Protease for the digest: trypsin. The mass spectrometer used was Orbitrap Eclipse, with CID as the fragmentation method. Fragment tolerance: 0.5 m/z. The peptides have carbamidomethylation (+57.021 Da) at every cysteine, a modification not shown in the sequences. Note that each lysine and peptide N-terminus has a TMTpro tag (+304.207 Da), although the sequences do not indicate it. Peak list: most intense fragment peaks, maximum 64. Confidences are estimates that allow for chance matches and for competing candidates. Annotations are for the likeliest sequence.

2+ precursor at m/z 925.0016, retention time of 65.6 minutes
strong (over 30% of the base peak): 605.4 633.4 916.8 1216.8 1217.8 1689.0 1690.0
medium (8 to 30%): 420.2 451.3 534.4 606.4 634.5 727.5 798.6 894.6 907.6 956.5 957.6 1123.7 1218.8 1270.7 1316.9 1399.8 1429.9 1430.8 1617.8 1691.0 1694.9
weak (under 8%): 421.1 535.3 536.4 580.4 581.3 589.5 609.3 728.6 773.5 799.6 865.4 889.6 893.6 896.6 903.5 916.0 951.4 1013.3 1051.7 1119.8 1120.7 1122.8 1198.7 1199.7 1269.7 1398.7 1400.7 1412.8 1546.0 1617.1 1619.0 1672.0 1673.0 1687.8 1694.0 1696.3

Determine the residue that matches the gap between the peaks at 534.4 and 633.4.
Gap: 99.0 | Match: valine (V) | Residue mass: 99.1

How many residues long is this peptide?
Residues: 11.

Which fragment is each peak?
451.3 -> y1 +K; 580.4 -> y2 +E; 727.5 -> y3 +F; 798.6 -> y4 +A; 956.5 -> y6 +GT; 1119.8 -> y7 +Y; 1216.8 -> y8 +P; 1429.9 -> y10 +NV; 420.2 -> b1 +D; 534.4 -> b2 +N; 633.4 -> b3 +V; 893.6 -> b5 +PY; 1051.7 -> b7 +GT; 1269.7 -> b9 +AF; 1398.7 -> b10 +E; 1198.7 -> y8-H2O; 1199.7 -> y8-NH3; 1412.8 -> y10-NH3; 605.4 -> a3; 916.0 -> precursor-H2O^2+; 421.1 -> b1 iso1; 535.3 -> b2 iso1; 634.5 -> b3 iso1; 728.6 -> y3 iso1; 799.6 -> y4 iso1

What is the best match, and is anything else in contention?
  DNVPYGTAFEK (prob. 0.99)

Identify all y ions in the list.
y1, y2, y3, y4, y6, y7, y8 and y10.